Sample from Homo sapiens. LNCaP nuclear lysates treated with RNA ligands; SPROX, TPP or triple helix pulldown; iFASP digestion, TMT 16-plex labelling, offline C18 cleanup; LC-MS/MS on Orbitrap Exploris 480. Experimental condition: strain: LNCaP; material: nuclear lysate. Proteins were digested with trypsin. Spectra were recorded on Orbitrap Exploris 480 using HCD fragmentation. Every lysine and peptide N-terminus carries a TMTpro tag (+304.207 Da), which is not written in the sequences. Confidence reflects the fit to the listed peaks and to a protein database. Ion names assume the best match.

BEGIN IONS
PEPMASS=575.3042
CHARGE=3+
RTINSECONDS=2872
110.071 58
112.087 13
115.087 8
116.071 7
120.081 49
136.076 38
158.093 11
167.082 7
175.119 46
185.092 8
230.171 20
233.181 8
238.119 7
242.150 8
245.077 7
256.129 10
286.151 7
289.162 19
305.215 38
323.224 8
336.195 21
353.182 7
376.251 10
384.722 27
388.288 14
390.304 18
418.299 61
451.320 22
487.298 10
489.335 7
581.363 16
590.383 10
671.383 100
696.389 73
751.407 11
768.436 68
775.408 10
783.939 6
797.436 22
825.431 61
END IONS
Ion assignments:
m/z 175.12: y1
m/z 487.30: y4
m/z 671.38: y6
m/z 336.20: y6(2+)
m/z 768.44: y7
m/z 384.72: y7(2+)
m/z 418.30: b1
m/z 581.36: b2
m/z 696.39: b3
m/z 825.43: b4
m/z 158.09: y1-NH3
m/z 286.15: y2-NH3
m/z 751.41: y7-NH3
m/z 390.30: a1
m/z 797.44: a4
m/z 167.08: int. PS-H2O
m/z 185.09: int. PS
m/z 238.12: int. PSA-H2O
m/z 242.15: int. LQ
m/z 245.08: int. DE
m/z 256.13: int. PSA
m/z 353.18: int. PPSA
m/z 112.09: imm R-NH3
m/z 136.08: imm Y
m/z 305.22: whole tag
Suggested sequence: LYDEMPPSALQR 0.99
Modifications: only the fixed ones
Formula: C70[13C]7H123N17[15N]2O23S
Theoretical neutral mass: 1722.8935 Da
Precursor mass error: -1.6 ppm
Share of listed intensity explained: 73%
Neutral mass: 1722.891 Da